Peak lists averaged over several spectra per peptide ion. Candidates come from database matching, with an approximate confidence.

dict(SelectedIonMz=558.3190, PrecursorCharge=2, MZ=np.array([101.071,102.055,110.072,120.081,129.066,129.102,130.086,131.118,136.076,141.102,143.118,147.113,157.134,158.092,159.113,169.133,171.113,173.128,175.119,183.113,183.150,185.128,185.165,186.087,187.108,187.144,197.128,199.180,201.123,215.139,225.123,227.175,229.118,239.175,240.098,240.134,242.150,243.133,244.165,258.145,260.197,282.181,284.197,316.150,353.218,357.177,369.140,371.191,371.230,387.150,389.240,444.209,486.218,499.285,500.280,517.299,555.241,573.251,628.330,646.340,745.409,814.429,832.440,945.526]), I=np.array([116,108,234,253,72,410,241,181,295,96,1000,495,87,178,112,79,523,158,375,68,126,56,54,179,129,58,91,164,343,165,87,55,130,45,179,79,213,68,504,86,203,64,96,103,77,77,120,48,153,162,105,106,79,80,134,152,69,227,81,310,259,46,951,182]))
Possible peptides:
1) GLISVEQEIK	99%
Molecular formula: C49H86N12O17 | Explained intensity: 66% | Bonds covered: 8 of 9 | Source protein: Uncharacterized protein YffS (yffS, P76550) | Residues: 227-236 | Species: Escherichia coli | Order not fixed by the main ion series: G1-L2
Explained peaks:
101.071: immonium Q
102.055: immonium E
129.102: y1-H2O
130.086: y1-NH3
143.118: a2
147.113: y1
159.113: internal SV-CO
171.113: b2
173.128: internal IS-CO
183.113: internal IS-H2O
187.108: internal SV
199.180: internal LI-CO
201.123: internal IS
215.139: internal EI-CO
225.123: internal EI-H2O
227.175: internal LI
229.118: internal VE
243.133: internal EI
260.197: y2
284.197: b3
316.150: internal SVE
353.218: b4-H2O
357.177: internal VEQ
369.140: internal EQE-H2O
371.191: internal QEI
371.230: b4
387.150: internal EQE
389.240: y3
444.209: internal SVEQ
486.218: internal VEQE
499.285: y4-H2O
517.299: y4
628.330: y5-H2O
646.340: y5
745.409: y6
814.429: y7-H2O
832.440: y7
945.526: y8

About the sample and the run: The biological material was derived from Escherichia coli. Precursor fragmentation: HCD.